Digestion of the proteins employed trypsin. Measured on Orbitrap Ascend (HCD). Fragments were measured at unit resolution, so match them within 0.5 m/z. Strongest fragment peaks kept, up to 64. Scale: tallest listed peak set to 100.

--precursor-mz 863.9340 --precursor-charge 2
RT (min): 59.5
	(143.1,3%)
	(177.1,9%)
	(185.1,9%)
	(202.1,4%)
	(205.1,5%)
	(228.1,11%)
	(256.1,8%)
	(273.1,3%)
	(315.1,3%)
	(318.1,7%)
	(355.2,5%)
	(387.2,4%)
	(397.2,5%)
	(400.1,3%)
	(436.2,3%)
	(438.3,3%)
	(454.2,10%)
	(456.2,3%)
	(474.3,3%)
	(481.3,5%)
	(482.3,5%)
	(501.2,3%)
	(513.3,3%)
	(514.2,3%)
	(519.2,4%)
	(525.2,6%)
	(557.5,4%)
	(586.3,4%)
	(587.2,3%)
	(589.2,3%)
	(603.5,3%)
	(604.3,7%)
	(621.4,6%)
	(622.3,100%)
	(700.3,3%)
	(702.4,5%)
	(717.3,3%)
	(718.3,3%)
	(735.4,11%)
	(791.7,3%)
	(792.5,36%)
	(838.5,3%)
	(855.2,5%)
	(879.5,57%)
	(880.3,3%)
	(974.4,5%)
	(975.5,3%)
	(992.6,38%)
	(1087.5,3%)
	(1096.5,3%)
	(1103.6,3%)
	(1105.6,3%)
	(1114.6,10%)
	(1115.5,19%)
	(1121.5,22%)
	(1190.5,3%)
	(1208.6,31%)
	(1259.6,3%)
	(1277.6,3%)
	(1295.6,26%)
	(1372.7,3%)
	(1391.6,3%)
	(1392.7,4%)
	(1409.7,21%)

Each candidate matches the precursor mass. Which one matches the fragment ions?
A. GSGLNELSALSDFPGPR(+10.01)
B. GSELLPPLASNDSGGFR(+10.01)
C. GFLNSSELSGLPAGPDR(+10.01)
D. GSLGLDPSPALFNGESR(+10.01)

Answer: C

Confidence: 99%
Fragment assignments: a2 = 177.1 | y1 = 185.1 | b2 = 205.1 | b3 = 318.1 | y3 = 397.2 | y4-18 = 436.2 | y4 = 454.2 | b5-18 = 501.2 | b5 = 519.2 | y5 = 525.2 | b6-17 = 589.2 | y6-18 = 604.3 | y6 = 622.3 | b7-18 = 717.3 | y7 or b7 = 735.4 | y8 = 792.5 | y9 = 879.5 | y10 = 992.6 | b11-18 = 1087.5 | y11-18 = 1103.6 | b11 = 1105.6 | y11 = 1121.5 | y12-18 = 1190.5 | y12 = 1208.6 | y13-18 = 1277.6 | y13 = 1295.6 | y14-18 = 1391.6 | y14-17 = 1392.7 | y14 = 1409.7